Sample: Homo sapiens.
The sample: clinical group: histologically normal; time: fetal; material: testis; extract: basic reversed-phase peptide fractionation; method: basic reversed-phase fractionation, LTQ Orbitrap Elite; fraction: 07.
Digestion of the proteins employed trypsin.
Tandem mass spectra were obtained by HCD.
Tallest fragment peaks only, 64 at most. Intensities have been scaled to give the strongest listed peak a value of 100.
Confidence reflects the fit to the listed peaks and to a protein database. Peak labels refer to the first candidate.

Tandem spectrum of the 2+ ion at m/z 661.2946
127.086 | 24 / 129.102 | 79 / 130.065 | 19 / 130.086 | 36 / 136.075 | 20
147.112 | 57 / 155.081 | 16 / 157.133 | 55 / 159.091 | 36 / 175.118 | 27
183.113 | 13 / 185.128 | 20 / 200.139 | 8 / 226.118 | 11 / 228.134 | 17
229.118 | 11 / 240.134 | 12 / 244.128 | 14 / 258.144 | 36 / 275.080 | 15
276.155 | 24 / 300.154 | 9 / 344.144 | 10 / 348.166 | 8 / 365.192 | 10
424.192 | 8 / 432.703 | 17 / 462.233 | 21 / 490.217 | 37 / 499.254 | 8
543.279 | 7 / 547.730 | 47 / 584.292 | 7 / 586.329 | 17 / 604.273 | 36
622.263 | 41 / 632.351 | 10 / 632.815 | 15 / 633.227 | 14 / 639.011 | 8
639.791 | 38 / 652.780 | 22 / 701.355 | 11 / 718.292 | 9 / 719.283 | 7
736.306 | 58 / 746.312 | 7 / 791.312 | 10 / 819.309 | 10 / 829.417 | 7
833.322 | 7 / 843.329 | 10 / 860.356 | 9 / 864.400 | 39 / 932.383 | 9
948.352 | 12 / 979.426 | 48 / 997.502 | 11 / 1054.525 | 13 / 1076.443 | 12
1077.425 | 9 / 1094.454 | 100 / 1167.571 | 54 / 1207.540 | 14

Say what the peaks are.
y1 147.112, y2 276.155, y3 462.233, y4 622.263, y5 736.306, y6 864.400, y6^2+ 432.703, y7 979.426, y7^2+ 490.217, y8 1094.454, y8^2+ 547.730, y9 1207.540, y9^2+ 604.273, b2 228.134, b7 860.356, y1-18 129.102, y1-17 130.086, y2-18 258.144, y5-18 718.292, y5-17 719.283, y6-17^2+ 424.192, y8-18 1076.443, y8-17 1077.425, b7-17 843.329, a2 200.139, precursor-17^2+ 652.780, internal LD 229.118, internal DK 244.128, internal NC[Carbamidomethyl] 275.080, internal LDD 344.144, imm. W 159.091

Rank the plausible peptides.
[Carbamyl]-ALDDKNC[Carbamidomethyl]WEK (confidence 99%)

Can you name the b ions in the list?
b2 and b7.

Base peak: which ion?
That peak, m/z 1094.454, is y8: the last 8 residues (DDKNCWEK), charge 1+.

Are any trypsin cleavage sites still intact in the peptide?
No cut occurred after K5, so the count is 1.